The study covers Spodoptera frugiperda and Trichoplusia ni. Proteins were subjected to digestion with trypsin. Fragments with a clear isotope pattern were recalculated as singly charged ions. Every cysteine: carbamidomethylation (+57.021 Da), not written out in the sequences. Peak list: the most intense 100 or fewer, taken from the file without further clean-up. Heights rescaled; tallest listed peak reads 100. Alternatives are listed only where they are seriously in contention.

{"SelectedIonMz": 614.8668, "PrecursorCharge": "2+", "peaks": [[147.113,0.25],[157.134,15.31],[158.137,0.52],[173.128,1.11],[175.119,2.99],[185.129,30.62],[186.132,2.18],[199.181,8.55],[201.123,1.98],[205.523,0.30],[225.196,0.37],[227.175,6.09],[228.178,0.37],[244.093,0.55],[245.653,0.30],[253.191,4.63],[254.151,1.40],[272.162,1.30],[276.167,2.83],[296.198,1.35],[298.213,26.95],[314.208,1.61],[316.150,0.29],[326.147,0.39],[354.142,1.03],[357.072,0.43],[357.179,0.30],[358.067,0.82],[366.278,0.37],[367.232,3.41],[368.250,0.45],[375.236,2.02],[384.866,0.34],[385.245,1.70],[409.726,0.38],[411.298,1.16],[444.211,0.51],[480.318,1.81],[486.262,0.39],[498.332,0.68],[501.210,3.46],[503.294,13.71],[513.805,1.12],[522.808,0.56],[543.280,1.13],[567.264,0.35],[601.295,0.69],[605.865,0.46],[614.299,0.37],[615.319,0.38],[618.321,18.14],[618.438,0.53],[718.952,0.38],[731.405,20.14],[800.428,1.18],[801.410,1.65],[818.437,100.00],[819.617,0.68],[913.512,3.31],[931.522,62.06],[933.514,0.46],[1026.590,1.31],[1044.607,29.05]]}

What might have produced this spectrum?
ALLLSIDQVTR, 0.99

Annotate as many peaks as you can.
818.437 is y7 | 931.522 is y8 | 185.129 is b2 | 1044.607 is y9 | 298.213 is b3 | 731.405 is y6 | 618.321 is y5 | 157.134 is a2 | 503.294 is y4 | 199.181 is int LL-CO | 227.175 is int LL | 913.512 is y8-H2O | 175.119 is y1 | 276.167 is y2 | 186.132 is b2 isotope | 375.236 is y3 | 201.123 is int LS | 480.318 is b5-H2O | 801.410 is y7-NH3 | 314.208 is int LLS | 296.198 is int LLS-H2O | 1026.590 is y9-H2O | 800.428 is y7-H2O | 411.298 is b4 | 513.805 is y9-H2O++ | 173.128 is int LS-CO | 601.295 is y5-NH3 | 498.332 is b5 | 522.808 is y9++ | 244.093 is int DQ | 158.137 is a2 isotope | 444.211 is int SIDQ | 605.865 is prec-H2O++ | 409.726 is y7++ | 228.178 is int LL isotope | 357.179 is int IDQ | 316.150 is int SID

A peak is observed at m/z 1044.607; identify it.
Assignment for m/z 1044.607: y9, i.e. the last 9 residues (LLSIDQVTR), charge 1+.